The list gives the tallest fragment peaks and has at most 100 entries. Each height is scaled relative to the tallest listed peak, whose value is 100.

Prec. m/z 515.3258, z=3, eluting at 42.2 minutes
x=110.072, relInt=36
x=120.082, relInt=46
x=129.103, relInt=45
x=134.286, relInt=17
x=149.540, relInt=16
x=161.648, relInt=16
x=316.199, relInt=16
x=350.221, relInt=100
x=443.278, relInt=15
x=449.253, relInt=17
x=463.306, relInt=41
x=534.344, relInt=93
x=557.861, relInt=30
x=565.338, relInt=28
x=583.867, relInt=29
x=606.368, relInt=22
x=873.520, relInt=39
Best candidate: LVHIAPLEKLLNIA
Confidence in the match: 90%
Mods: none
Mass error: +3.8 ppm
Backbone bonds with an ion: 6 of 13
Protein: NADH-quinone oxidoreductase subunit B (nuoB, A0A1M6KVK7)
Precursor neutral mass: 1542.956 Da
Specificity: one end was not made by the enzyme
Stretches of unproven order: L1-H3, L7-E8, K9-L10, L11-A14
Peak identities: [(350.221, "b3"), (534.344, "b5"), (463.306, "b4"), (873.520, "b8"), (110.072, "H immonium"), (557.861, "b10++"), (316.199, "b6++")]

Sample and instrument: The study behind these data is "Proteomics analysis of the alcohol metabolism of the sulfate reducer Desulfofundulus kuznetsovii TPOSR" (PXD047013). In terms of species, the sample is from Desulfofundulus sp. TPOSR. The sample: strain: TPOSR (DSM 110707); genome: GCF_011393055.1; material: cells; treatment: lactate (20 mM) as electron donor; time: mid-exponential phase. Digest: trypsin. Mass spectrometer Orbitrap Exploris 480, fragmentation HCD.